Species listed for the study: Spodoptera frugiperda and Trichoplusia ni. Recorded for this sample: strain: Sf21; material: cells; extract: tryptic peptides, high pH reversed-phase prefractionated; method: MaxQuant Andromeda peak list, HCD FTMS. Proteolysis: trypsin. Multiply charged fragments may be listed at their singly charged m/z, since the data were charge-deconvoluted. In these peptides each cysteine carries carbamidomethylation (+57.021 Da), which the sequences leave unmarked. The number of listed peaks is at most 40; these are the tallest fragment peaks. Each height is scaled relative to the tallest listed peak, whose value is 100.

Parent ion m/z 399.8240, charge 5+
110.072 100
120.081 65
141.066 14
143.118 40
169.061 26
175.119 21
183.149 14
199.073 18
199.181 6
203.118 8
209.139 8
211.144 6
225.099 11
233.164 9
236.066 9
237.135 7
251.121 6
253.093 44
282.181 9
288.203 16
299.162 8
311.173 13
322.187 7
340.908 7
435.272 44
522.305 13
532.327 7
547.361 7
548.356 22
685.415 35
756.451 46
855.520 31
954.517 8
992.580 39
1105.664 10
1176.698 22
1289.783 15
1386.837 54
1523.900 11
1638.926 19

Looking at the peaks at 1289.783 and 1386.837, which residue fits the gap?
Measured gap 97.054 versus residue mass 97.053: a match to proline (P).

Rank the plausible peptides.
EGGIDHPLALHVAHLFIR 99%

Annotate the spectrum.
y1: 175.119
y2: 288.203
y3: 435.272
y4: 548.356
y5: 685.415
y6: 756.451
y7: 855.520
y8: 992.580
y9: 1105.664
y10: 1176.698
y11: 1289.783
y12: 1386.837
y13: 1523.900
y14: 1638.926
b2-H2O: 169.061
internal PL-CO: 183.149
internal HV-CO: 209.139
internal PL: 211.144
internal DH-CO: 225.099
internal HV: 237.135
internal DH: 253.093
internal PLA: 282.181
internal ALH: 322.187
internal PLALH: 532.327
imm. H: 110.072
imm. F: 120.081

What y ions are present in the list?
y1, y2, y3, y4, y5, y6, y7, y8, y9, y10, y11, y12, y13 and y14.

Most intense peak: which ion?
The ion at m/z 110.072 is imm. H, corresponding to the immonium ion of histidine.

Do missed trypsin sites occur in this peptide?
None were missed.